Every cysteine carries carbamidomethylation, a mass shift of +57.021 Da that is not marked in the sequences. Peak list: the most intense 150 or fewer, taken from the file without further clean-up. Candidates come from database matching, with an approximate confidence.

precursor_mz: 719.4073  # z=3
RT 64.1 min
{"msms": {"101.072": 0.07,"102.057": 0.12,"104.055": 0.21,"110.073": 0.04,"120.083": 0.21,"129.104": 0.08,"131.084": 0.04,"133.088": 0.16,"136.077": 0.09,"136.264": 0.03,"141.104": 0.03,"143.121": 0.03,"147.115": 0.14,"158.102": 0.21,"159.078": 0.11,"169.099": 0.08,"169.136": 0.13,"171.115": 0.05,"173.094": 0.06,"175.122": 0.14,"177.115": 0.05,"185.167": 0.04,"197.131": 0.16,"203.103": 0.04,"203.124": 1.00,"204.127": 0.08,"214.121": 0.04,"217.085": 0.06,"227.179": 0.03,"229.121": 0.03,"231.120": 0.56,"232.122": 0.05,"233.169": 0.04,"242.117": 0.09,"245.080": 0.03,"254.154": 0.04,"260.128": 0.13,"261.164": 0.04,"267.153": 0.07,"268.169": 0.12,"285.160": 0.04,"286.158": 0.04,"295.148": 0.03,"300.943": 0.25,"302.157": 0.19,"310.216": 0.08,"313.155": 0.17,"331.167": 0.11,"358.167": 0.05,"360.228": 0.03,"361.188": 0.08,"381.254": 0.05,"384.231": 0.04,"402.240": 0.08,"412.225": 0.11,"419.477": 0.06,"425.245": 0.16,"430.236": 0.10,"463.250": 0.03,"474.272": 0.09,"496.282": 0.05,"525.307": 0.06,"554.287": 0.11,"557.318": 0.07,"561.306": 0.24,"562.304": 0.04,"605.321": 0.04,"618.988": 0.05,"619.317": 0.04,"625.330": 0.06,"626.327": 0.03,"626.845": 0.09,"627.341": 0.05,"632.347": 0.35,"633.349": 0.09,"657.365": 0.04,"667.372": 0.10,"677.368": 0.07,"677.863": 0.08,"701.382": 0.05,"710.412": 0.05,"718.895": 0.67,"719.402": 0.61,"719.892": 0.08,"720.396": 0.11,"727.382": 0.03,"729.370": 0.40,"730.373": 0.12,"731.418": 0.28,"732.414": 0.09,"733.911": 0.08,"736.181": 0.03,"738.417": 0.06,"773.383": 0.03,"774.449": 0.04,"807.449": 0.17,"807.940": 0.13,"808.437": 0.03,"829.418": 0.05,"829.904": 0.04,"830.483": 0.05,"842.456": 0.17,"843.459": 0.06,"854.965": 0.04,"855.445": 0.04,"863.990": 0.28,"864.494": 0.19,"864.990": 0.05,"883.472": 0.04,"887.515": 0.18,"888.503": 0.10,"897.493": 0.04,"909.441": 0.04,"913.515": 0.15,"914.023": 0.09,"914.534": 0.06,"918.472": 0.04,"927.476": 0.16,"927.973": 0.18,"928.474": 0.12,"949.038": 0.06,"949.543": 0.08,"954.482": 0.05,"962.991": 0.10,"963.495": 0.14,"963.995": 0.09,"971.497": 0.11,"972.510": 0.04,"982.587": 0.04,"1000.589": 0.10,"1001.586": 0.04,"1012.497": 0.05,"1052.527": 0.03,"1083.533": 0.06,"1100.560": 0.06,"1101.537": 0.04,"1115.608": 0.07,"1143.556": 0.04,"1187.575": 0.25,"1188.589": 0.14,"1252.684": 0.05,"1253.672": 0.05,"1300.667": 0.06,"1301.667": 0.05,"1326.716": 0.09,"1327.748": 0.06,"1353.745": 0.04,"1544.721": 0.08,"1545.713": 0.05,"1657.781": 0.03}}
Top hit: TGTAVIFITHDLGVVASIADR - very strong, 99%
Modifications: none; Molecular formula: C96H158N26O30; Mass error: +16.8 ppm; Backbone bonds with an ion: 18 of 20; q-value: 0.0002; Protein's organism: Brochothrix thermosphacta; Measured neutral mass: 2155.200 Da; Order not fixed by the main ion series: T1-G2, A19-D20
Matched peaks:
- 719.402: prec+++
- 632.347: y6
- 731.418: y7
- 863.990: y16++
- 561.306: y5
- 120.083: immonium F
- 864.494: y16++ iso1
- 887.515: y9
- 807.449: y15++
- 313.155: b4-H2O
- 913.515: y17++
- 175.122: y1
- 260.128: b3
- 331.167: b4
- 412.225: b5-H2O
- 159.078: b2
- 1000.589: y10
- 430.236: b5
- 626.845: y12++
- 914.023: y17++ iso1
- 1326.716: b13
- 242.117: b3-H2O
- 474.272: y4
- 633.349: y6 iso1
- 949.543: y18++ iso1
- 361.188: y3
- 402.240: a5
- 733.911: y14++
- 1115.608: y11
- 677.368: y13++
- 949.038: y18++
- 525.307: b6-H2O
- 864.990: y16++ iso2
- 830.483: y8
- 1252.684: y12
- 627.341: y12++ iso1
- 110.073: immonium H
- 1353.745: y13
- 131.084: a2
- 562.304: y5 iso1
- 982.587: y10-H2O
- 1001.586: y10 iso1

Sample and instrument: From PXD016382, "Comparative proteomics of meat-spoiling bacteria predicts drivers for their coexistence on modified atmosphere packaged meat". The sample: material: bacterial cells; medium: meat simulation medium; time: exponential growth phase. Proteolysis: trypsin. The fragmentation method was HCD, and the measurements were made on Q Exactive HF-X.